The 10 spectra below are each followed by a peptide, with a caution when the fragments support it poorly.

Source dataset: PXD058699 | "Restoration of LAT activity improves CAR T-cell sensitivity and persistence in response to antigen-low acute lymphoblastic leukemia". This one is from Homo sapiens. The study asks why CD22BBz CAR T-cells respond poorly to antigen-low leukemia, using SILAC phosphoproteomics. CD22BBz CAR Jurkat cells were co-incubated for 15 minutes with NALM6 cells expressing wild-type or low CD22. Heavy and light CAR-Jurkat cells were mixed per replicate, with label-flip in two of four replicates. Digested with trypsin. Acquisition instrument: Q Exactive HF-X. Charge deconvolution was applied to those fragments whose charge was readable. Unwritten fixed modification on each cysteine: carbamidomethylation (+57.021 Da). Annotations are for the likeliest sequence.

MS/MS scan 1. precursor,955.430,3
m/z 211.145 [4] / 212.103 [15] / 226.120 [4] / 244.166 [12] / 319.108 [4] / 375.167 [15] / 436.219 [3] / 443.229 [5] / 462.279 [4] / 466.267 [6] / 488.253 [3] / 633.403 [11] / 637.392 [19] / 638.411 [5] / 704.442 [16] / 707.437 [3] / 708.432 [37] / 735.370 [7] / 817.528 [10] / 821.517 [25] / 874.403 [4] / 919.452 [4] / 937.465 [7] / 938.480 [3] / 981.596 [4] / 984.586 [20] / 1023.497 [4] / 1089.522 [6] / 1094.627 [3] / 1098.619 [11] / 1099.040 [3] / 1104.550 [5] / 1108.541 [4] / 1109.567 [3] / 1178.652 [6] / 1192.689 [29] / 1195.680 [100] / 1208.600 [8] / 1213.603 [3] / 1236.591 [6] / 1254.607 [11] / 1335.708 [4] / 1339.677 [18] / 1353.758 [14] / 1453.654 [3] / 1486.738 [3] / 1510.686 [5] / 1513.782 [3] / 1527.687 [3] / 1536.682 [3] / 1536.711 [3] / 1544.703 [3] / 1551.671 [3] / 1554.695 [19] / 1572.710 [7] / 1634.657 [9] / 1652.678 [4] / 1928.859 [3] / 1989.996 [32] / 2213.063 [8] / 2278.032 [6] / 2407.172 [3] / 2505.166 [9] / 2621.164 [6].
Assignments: 226.120 (b3-H2O+) | 244.166 (y2+) | 1339.677 (y12+) | 1486.738 (y13+) | 1989.996 (y18+)
Leading candidate: GSVPLS[Phospho]SS[Phospho]PPATHFPDETEITNPVPK [0.20]; else GSVPLSS[Phospho]S[Phospho]PPATHFPDETEITNPVPK [0.15]; else GS[Phospho]VPLSSS[Phospho]PPATHFPDETEITNPVPK [0.05]; else GSVPLS[Phospho]S[Phospho]SPPATHFPDETEITNPVPK [0.05]

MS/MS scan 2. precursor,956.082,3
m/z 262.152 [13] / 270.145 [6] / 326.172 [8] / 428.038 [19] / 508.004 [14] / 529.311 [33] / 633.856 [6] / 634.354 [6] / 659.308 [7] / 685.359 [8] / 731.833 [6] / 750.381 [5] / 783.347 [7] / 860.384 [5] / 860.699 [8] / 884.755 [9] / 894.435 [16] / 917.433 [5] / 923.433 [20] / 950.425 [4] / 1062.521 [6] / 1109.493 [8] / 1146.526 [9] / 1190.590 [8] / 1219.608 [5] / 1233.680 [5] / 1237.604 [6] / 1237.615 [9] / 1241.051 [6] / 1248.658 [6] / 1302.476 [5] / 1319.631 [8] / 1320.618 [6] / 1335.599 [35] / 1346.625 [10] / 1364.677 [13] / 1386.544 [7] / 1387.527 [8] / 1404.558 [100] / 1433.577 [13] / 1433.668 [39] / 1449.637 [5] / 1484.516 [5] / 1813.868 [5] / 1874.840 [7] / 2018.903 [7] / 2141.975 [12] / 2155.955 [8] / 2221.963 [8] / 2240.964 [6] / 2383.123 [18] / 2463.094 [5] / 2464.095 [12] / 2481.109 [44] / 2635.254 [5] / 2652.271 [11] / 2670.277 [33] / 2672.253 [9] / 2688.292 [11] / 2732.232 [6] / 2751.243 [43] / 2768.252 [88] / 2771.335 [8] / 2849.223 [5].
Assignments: 262.152 (y2+) | 270.145 (b3-H2O+) | 326.172 (PLD internal) | 529.311 (y5+) | 685.359 (y7-H3PO4+) | 750.381 (b7+) | 783.347 (y7+) | 894.435 (b9+) | 923.433 (p-H3PO4+++) | 1062.521 (b11+) | 1109.493 (y10-H3PO4+) | 1190.590 (b12+) | 1241.051 (y23-H3PO4++) | 1319.631 (b13+) | 1335.599 (y12-H3PO4+) | 1433.577 (y12+) | 1433.668 (b14+) | 1449.637 (y13-H3PO4+) | 1874.840 (y17-H3PO4+) | 2018.903 (y19-H3PO4+) | 2155.955 (y20-H3PO4+) | 2481.109 (y23-H3PO4+)
Leading candidate: SSLPLDHGSPAQENPES[Phospho]EKSS[Phospho]PAVSR [0.60]; else SSLPLDHGSPAQENPES[Phospho]EKS[Phospho]SPAVSR [0.30]

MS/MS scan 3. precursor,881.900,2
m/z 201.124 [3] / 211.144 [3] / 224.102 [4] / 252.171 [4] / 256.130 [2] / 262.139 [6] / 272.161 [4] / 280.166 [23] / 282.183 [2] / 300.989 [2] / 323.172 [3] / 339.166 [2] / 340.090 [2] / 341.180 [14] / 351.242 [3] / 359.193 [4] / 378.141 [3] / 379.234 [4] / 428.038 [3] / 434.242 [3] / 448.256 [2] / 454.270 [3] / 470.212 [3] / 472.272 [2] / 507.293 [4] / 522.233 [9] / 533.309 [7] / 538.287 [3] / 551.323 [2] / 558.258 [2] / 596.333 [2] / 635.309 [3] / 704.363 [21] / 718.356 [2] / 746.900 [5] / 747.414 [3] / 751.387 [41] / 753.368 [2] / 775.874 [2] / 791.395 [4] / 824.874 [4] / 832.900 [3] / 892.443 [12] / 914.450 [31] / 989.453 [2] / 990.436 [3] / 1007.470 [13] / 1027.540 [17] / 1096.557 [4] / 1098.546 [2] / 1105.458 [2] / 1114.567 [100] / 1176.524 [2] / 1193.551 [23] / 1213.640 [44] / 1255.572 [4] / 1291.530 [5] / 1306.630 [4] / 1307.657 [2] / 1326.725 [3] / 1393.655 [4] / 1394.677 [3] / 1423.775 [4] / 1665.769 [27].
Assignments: 262.139 (y2+) | 272.161 (b3+) | 341.180 (b4-H2O+) | 359.193 (b4+) | 454.270 (b5-H2O+) | 472.272 (b5+) | 538.287 (y4+) | 704.363 (y6-H3PO4+) | 791.395 (y7-H3PO4+) | 832.900 (p-H3PO4++) | 892.443 (y8-H3PO4+) | 990.436 (y8+) | 1007.470 (y9-H3PO4+) | 1105.458 (y9+) | 1193.551 (y10-H3PO4+) | 1291.530 (y10+) | 1306.630 (y11-H3PO4+) | 1393.655 (y12-H3PO4+)
Leading candidate: TGLSLWDTSPS[Phospho]YIDK [0.60]; else TGLSLWDTS[Phospho]PSYIDK [0.30]

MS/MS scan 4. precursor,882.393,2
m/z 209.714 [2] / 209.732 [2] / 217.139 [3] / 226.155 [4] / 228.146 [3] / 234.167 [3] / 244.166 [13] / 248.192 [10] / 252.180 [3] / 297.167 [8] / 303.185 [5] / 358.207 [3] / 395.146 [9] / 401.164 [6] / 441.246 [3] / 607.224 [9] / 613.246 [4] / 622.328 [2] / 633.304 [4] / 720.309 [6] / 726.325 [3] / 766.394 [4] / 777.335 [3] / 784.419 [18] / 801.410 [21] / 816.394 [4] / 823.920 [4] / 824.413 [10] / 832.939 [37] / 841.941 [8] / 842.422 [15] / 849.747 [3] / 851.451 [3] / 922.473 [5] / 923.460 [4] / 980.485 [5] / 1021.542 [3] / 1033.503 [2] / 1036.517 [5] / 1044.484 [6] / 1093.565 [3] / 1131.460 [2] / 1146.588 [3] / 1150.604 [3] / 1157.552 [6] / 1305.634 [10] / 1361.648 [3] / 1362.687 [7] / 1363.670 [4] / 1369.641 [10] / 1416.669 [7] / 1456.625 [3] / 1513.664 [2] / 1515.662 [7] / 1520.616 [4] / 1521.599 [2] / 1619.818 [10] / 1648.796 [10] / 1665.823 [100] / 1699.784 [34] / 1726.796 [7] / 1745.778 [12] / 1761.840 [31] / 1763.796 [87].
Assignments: 226.155 (y2-H2O+) | 228.146 (b2+) | 244.166 (y2+) | 297.167 (b3-H3PO4+) | 358.207 (y3+) | 395.146 (b3+) | 441.246 (y4-CH4SO+) | 607.224 (b5+) | 622.328 (b6-H3PO4+) | 633.304 (y5+) | 720.309 (b6+) | 777.335 (b7+) | 923.460 (y8-CH4SO+) | 980.485 (y9-CH4SO+) | 1033.503 (b10-H3PO4+) | 1044.484 (y9+) | 1093.565 (y10-CH4SO+) | 1131.460 (b10+) | 1157.552 (y10+) | 1369.641 (y12+) | 1456.625 (b13-CH4SO+) | 1520.616 (b13+)
Leading candidate: ARS[Phospho]PDLGPQEQM[Oxidation]NPK [0.90]

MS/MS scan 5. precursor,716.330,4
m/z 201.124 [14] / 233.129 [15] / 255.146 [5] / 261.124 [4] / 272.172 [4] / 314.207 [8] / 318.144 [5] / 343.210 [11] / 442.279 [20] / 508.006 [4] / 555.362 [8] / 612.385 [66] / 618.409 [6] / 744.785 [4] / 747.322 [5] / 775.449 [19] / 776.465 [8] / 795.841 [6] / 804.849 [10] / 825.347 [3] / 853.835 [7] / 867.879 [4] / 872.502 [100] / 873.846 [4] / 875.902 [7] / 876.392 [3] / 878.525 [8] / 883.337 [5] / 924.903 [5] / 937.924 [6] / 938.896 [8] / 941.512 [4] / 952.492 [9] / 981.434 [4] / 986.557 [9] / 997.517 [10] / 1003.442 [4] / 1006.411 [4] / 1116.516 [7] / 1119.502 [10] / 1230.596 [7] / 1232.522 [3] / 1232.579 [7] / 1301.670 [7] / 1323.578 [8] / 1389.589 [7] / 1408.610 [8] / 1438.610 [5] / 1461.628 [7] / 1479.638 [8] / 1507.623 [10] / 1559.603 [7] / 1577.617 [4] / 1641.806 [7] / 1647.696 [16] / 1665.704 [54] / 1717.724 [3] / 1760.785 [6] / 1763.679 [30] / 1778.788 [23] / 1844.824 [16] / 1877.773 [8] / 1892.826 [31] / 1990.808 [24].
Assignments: 233.129 (PY-CO internal) | 255.146 (y2-NH3+) | 261.124 (PY internal) | 272.172 (y2+) | 318.144 (PYG internal) | 343.210 (y3+) | 442.279 (y4+) | 555.362 (y5+) | 612.385 (y6+) | 744.785 (b16-H2O++) | 747.322 (b9-H3PO4+) | 775.449 (y7+) | 804.849 (b18-H3PO4++) | 853.835 (b18++) | 872.502 (y8+) | 981.434 (b11-H3PO4+) | 1408.610 (b16-H3PO4+) | 1479.638 (b17-H3PO4+) | 1559.603 (b17-H2O+) | 1577.617 (b17+) | 1665.704 (b19-H3PO4+) | 1763.679 (b19+) | 1778.788 (b20-H3PO4+) | 1892.826 (b21-H3PO4+) | 1990.808 (b21+)
Leading candidate: TGS[Phospho]GGPGNHPHGPDASAEGLNPYGLVAPR [0.55]; else T[Phospho]GSGGPGNHPHGPDASAEGLNPYGLVAPR [0.40]; else TGSGGPGNHPHGPDAS[Phospho]AEGLNPYGLVAPR [0.05]

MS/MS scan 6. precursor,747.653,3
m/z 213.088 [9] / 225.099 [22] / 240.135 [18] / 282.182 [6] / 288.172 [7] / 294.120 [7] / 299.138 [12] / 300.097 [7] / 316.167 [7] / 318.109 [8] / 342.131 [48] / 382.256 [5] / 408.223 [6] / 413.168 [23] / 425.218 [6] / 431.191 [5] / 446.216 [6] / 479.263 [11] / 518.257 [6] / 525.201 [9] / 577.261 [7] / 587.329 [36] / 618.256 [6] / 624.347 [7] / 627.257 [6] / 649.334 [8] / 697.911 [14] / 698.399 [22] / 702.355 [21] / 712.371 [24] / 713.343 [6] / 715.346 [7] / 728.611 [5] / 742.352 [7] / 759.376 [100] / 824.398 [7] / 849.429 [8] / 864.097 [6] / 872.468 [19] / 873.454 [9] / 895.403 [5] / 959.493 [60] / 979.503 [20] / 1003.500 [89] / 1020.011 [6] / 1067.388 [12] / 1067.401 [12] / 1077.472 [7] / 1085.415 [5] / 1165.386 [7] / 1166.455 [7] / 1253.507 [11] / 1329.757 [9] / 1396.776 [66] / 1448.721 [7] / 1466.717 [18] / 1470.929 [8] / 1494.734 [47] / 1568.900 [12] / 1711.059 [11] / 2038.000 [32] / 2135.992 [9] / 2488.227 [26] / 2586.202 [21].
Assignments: 587.329 (y5+) | 702.355 (y6+) | 742.352 (y7-NH3+) | 759.376 (y7+) | 872.468 (y8+) | 959.493 (y9+) | 1077.472 (y21++) | 1085.415 (b12-H3PO4+) | 1165.386 (b12-H2O+)
Leading candidate: SSGGS[Phospho]EHSTEGSVSLGDGQLNR [0.20]; else SSGGSEHS[Phospho]TEGSVSLGDGQLNR [0.20]; else SSGGSEHST[Phospho]EGSVSLGDGQLNR [0.15]; else SS[Phospho]GGSEHSTEGSVSLGDGQLNR [0.15]

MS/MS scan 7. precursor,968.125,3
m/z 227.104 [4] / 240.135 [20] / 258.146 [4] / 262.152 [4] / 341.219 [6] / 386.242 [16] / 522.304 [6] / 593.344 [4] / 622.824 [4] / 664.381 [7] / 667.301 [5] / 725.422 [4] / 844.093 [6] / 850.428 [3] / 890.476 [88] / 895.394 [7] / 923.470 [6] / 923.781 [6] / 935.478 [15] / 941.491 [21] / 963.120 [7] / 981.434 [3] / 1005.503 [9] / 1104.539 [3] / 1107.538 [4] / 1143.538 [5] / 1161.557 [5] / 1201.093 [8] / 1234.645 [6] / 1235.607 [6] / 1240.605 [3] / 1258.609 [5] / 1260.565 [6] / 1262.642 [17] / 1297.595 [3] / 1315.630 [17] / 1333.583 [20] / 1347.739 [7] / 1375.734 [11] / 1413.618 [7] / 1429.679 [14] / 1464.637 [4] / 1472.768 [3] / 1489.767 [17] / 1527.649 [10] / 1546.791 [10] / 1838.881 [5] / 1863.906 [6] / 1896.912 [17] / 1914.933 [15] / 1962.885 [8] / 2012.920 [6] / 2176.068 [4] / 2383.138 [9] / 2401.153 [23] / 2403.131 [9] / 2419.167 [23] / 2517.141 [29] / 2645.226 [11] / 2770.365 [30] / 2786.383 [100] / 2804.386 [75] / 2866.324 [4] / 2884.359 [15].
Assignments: 227.104 (PE internal) | 240.135 (b2-H2O+) | 258.146 (b2+) | 262.152 (y2+) | 386.242 (b3+) | 522.304 (y4+) | 593.344 (y5+) | 622.824 (b11-H2O++) | 664.381 (y6+) | 725.422 (b6+) | 890.476 (y8+) | 935.478 (p-H3PO4+++) | 941.491 (b8+) | 981.434 (y18++) | 1005.503 (y9+) | 1161.557 (y11-H3PO4+) | 1234.645 (a11+) | 1258.609 (y12-H3PO4+) | 1262.642 (b11+) | 1315.630 (y13-H3PO4+) | 1347.739 (a12+) | 1375.734 (b12+) | 1413.618 (y13+) | 1429.679 (y14-H3PO4+) | 1489.767 (b13+) | 1527.649 (y14+) | 1546.791 (b14+) | 1863.906 (y18-H3PO4+) | 1914.933 (b18-H3PO4+) | 2012.920 (b18+) | 2419.167 (y23-H3PO4+) | 2517.141 (y23+) | 2645.226 (y24+)
Leading candidate: KEKPELSEPSHLNGPS[Phospho]SDPEAAFLSR [0.55]; else KEKPELSEPSHLNGPSS[Phospho]DPEAAFLSR [0.40]

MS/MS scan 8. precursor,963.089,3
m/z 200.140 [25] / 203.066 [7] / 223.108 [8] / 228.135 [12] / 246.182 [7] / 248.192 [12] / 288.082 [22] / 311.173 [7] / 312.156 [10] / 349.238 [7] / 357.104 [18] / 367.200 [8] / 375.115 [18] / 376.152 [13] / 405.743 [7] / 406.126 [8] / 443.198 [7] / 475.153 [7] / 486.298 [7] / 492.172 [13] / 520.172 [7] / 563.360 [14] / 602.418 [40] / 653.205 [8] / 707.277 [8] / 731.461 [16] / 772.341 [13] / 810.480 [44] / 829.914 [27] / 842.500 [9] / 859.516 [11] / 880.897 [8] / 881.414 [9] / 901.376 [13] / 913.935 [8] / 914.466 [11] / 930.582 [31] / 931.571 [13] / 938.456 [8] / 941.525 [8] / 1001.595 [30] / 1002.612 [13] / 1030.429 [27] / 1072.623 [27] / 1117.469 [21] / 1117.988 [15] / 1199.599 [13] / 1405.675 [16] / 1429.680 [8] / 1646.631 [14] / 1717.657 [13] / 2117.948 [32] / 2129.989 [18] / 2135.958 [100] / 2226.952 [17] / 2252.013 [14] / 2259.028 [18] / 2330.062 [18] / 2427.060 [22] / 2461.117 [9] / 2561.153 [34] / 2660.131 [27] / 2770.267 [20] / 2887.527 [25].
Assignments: 200.140 (a2+) | 228.135 (b2+) | 246.182 (y2+) | 311.173 (b3-H2O+) | 312.156 (b3-NH3+) | 443.198 (b4-NH3+) | 563.360 (y5+) | 829.914 (y15++) | 938.456 (y8+) | 1405.675 (y13+) | 2129.989 (y20-H3PO4+) | 2226.952 (b21-H3PO4+) | 2259.028 (y21-H3PO4+) | 2330.062 (y22-H3PO4+) | 2461.117 (y23-H3PO4+) | 2660.131 (y24+)
Leading candidate: QVTMAEASEDS[Phospho]PRPSAPDMEDFGLVK [0.65]; else QVTMAEAS[Phospho]EDSPRPSAPDMEDFGLVK [0.20]

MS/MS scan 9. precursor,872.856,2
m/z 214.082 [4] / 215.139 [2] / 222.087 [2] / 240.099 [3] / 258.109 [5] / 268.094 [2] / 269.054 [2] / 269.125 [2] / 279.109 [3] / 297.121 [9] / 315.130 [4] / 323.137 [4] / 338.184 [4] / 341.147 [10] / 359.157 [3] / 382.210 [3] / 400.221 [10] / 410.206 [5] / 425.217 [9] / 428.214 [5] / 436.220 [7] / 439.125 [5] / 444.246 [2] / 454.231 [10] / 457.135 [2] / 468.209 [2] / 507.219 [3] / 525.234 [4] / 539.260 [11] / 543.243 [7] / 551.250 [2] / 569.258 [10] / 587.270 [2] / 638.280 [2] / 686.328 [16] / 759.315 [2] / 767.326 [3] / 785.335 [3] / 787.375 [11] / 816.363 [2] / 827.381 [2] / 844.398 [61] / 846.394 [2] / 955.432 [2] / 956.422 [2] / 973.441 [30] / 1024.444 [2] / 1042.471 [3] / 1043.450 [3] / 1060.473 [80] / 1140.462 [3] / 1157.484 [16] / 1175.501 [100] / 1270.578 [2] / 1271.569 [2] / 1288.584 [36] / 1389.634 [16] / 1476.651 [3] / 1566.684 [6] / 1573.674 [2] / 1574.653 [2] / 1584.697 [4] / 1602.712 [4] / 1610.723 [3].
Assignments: 215.139 (TL internal) | 258.109 (b3-H3PO4+) | 269.054 (b2+) | 338.184 (y2+) | 359.157 (b4-H3PO4+) | 425.217 (y3+) | 439.125 (b4-H2O+) | 457.135 (b4+) | 539.260 (y4+) | 587.270 (b6-H3PO4+) | 686.328 (y5+) | 787.375 (y6+) | 844.398 (y7+) | 955.432 (y8-H2O+) | 956.422 (y8-NH3+) | 973.441 (y8+) | 1042.471 (y9-H2O+) | 1043.450 (y9-NH3+) | 1060.473 (y9+) | 1157.484 (y10-H2O+) | 1175.501 (y10+) | 1270.578 (y11-H2O+) | 1271.569 (y11-NH3+) | 1288.584 (y11+) | 1389.634 (y12+)
Leading candidate: TS[Phospho]STLDSEGTFNSYR [0.65]; else T[Phospho]SSTLDSEGTFNSYR [0.30]

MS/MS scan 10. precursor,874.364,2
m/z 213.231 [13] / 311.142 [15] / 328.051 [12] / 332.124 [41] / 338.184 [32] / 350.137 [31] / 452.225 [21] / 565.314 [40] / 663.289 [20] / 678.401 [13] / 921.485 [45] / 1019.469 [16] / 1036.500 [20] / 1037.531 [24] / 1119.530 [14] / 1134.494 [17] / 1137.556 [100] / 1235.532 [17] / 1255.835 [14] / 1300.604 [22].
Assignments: 311.142 (FY internal) | 332.124 (b3-H2O+) | 338.184 (y2+) | 350.137 (b3+) | 452.225 (y3+) | 565.314 (y4+) | 678.401 (y5+) | 921.485 (y8-H3PO4+) | 1019.469 (y8+) | 1036.500 (y9-H3PO4+) | 1134.494 (y9+) | 1137.556 (y10-H3PO4+) | 1235.532 (y10+) | 1300.604 (y11-H3PO4+)
Leading candidate: DSFYTDSS[Phospho]SILNYR [0.45]; else DSFYTDSSS[Phospho]ILNYR [0.25]; else DSFYTDS[Phospho]SSILNYR [0.25]